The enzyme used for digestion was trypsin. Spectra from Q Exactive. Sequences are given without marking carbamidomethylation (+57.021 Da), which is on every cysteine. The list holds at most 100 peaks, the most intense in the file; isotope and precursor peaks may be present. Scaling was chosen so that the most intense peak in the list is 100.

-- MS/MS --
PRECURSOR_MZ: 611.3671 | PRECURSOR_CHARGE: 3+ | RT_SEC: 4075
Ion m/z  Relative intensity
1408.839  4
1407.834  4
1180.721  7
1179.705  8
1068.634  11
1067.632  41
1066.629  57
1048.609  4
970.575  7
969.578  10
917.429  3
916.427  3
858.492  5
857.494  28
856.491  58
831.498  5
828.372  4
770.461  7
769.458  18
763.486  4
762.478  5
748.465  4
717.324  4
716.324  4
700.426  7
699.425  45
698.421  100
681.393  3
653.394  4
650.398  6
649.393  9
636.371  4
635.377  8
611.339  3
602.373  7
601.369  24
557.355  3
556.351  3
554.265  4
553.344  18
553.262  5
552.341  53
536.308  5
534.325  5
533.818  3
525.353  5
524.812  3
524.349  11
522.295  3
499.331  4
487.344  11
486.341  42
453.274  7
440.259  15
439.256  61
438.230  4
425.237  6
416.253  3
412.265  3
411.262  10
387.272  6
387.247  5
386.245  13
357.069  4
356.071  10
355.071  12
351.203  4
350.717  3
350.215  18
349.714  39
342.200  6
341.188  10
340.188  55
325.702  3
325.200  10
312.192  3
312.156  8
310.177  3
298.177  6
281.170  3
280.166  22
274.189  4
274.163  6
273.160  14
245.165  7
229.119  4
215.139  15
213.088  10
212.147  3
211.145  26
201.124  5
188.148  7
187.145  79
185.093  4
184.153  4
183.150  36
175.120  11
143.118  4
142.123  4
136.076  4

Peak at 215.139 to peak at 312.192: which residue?
The gap equals 97.053 and corresponds to proline (P), which has a residue mass of 97.053.

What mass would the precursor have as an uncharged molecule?
1831.079 Da, where the mass equals 3 times (m/z − 1.00728).

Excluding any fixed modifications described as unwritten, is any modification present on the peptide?
No modification to report.

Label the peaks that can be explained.
175.120 -> y1; 183.150 -> internal IP-CO; 184.153 -> internal IP-CO 13C; 185.093 -> internal PD-CO; 187.145 -> a2; 188.148 -> a2 13C; 201.124 -> internal LS; 211.145 -> internal IP; 212.147 -> internal IP 13C; 213.088 -> internal PD; 215.139 -> b2; 229.119 -> internal EV; 274.189 -> y2; 280.166 -> internal PLS-H2O; 281.170 -> internal PLS-H2O 13C; 298.177 -> internal PLS; 312.156 -> internal PDV; 312.192 -> b3; 340.188 -> internal PIE; 341.188 -> internal PIE 13C; 349.714 -> y6 2+; 350.215 -> y6 2+ 13C; 350.717 -> y6 2+ 13C2; 387.272 -> y3; 411.262 -> internal LPLS; 412.265 -> internal LPLS 13C; 439.256 -> internal PIEV; 440.259 -> internal PIEV 13C; 453.274 -> internal IPIE; 486.341 -> y4; 487.344 -> y4 13C; 524.812 -> y10-H2O 2+; 533.818 -> y10 2+; 536.308 -> b5-H2O; 552.341 -> internal PIEVL; 553.344 -> internal PIEVL 13C; 601.369 -> y5; 602.373 -> y5 13C; 635.377 -> b6-H2O; 649.393 -> internal PIEVLP; 650.398 -> internal PIEVLP 13C; 653.394 -> b6; 681.393 -> y6-NH3; 698.421 -> y6; 699.425 -> y6 13C; 700.426 -> y6 13C2; 748.465 -> b7-H2O; 769.458 -> y7; 770.461 -> y7 13C; 856.491 -> y8; 857.494 -> y8 13C; 858.492 -> y8 13C2; 969.578 -> y9; 970.575 -> y9 13C; 1048.609 -> y10-H2O; 1066.629 -> y10; 1067.632 -> y10 13C; 1068.634 -> y10 13C2; 1179.705 -> y11; 1407.834 -> y13; 1408.839 -> y13 13C

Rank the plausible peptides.
TIPIEVLPLSAPDVLVR, confident

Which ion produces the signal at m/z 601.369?
mz=601.369; ion=y5; description=the last 5 residues (DVLVR), charge 1+

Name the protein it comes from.
Ribose-5-phosphate isomerase (FUG_LOCUS477669, A0A4U9ES73, Gibberella zeae), residues 269 to 285.

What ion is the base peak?
The peak at m/z 698.421 is assigned to y6, which represents the last 6 residues (PDVLVR), charge 1+.